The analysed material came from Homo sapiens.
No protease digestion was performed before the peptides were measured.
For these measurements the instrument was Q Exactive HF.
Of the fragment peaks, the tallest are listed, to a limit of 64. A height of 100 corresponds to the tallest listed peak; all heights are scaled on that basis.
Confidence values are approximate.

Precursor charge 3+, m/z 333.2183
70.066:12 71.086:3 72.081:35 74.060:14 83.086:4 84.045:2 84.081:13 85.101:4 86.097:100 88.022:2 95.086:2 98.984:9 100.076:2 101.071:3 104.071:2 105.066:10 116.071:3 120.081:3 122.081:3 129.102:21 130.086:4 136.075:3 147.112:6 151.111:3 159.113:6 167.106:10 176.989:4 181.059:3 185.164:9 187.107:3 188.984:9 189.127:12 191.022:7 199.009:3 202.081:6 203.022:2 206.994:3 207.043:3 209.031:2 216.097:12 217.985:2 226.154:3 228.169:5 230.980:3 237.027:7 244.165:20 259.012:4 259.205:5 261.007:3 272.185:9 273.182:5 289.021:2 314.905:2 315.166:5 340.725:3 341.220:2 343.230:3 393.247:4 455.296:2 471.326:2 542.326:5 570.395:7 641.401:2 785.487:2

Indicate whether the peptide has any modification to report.
Nope.

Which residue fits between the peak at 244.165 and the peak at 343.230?
The gap is 99.065, which matches valine (V), residue mass 99.068.

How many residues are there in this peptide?
9 residues in total.

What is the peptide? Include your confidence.
IVSQVKVPK - confident

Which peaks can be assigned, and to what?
[(147.112, "y1"), (74.060, "y1^2"), (244.165, "y2"), (343.230, "y3"), (471.326, "y4"), (570.395, "y5"), (785.487, "y7"), (393.247, "y7^2"), (129.102, "y1-H2O"), (130.086, "y1-NH3"), (226.154, "y2-H2O"), (341.220, "y6-NH3^2"), (185.164, "a2"), (159.113, "int VS-CO"), (187.107, "int VS"), (216.097, "int SQ"), (228.169, "int VK"), (315.166, "int VSQ"), (455.296, "int QVKV"), (70.066, "imm P"), (72.081, "imm V"), (84.045, "imm Q-NH3"), (84.081, "imm K-NH3"), (86.097, "imm L/I"), (101.071, "imm Q")]

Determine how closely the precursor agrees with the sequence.
Calculation gives m/z 333.2183, hence an error of -0.1 ppm.

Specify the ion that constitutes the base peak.
Peak at m/z 86.097, assigned imm L/I: the immonium ion of leucine or isoleucine.

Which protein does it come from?
Ubiquitin-like modifier-activating enzyme 1 (UBA1, P22314), residues 291 to 299.

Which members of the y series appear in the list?
y1, y2, y3, y4, y5 and y7.